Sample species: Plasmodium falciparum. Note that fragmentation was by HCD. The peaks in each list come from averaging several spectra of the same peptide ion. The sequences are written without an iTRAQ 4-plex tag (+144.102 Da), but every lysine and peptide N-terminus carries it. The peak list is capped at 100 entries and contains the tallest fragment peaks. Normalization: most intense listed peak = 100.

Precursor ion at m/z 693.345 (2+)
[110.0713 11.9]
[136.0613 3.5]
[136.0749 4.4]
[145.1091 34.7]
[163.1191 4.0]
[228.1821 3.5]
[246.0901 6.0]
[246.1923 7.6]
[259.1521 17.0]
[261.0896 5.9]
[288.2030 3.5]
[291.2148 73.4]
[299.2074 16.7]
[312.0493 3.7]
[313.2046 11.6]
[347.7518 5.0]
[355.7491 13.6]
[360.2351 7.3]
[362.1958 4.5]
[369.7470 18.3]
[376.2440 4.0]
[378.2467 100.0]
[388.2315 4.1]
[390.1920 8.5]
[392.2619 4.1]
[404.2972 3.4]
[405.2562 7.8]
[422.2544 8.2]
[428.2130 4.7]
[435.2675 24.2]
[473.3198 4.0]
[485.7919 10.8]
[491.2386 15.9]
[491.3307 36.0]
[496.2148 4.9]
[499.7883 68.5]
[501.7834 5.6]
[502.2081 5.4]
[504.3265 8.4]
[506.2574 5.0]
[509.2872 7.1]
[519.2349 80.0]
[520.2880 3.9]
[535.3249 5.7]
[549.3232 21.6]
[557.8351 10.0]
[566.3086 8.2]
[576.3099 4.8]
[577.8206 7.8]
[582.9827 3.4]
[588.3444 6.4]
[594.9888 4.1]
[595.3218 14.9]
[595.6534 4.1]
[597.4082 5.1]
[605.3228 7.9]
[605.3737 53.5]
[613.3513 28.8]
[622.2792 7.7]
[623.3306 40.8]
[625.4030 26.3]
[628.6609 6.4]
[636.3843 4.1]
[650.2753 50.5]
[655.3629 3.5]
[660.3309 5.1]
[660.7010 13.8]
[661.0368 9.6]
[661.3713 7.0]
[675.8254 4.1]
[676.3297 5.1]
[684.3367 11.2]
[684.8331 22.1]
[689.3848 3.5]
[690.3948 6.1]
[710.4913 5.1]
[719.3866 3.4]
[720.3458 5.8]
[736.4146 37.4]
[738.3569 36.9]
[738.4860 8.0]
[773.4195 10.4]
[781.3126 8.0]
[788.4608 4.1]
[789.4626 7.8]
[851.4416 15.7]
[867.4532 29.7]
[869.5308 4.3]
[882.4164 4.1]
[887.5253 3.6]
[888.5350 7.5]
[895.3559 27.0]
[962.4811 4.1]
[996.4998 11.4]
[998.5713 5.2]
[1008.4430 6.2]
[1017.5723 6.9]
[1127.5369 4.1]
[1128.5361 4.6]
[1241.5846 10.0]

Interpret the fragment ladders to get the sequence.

The uncharged mass of the precursor at m/z 693.345 (2+) is 1384.675 Da.

Start at 19.018 (water plus a proton) and follow the y series from the C-terminus:
y1 291.2148: +272.1970 = K(+144.10)
y2 378.2467: +87.0319 = S
y3 491.3307: +113.0840 = L/I
y4 605.3737: +114.0430 = N
y5 736.4146: +131.0409 = M
y6 867.4532: +131.0386 = M
y7 996.4998: +129.0466 = E
y8 1127.5369: +131.0371 = M
Last y -> MH+ (whole peptide): 258.15 = N with the terminal +144.10

Starting from a proton (1.007), the b series reads from the N-terminus:
b1 259.1521: +258.1448 = N with the terminal +144.10
b2 390.1920: +131.0399 = M
b3 519.2349: +129.0429 = E
b4 650.2753: +131.0404 = M
b5 781.3126: +131.0373 = M
b6 895.3559: +114.0433 = N
b7 1008.4430: +113.0871 = L/I
From: last b ion; to: whole peptide (MH+ - H2O); difference: 359.23 = possibly K(+144.10) + S

Calculated mass 1384.676 Da; matched peptide NMEMMNISK. Telling L from I takes more than these masses.

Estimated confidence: very high
Assignments: cleaved tag (145.1091), int. MN (246.0901), b1+ (259.1521), int. ME (261.0896), y1+ (291.2148), y2-H2O+ (360.2351), a2+ (362.1958), y2+ (378.2467), b2+ (390.1920), y3-H2O+ (473.3198), a3+ (491.2386), y3+ (491.3307), b3-NH3+ (502.2081), b3+ (519.2349), y4-NH3+ (588.3444), y4+ (605.3737), a4+ (622.2792), b4+ (650.2753), parent-H2O++ (684.3367), parent-NH3++ (684.8331), y5-NH3+ (719.3866), y5+ (736.4146), b5+ (781.3126), y6+ (867.4532), b6+ (895.3559), y7+ (996.4998), b7+ (1008.4430), y8+ (1127.5369), y8+ 13C (1128.5361)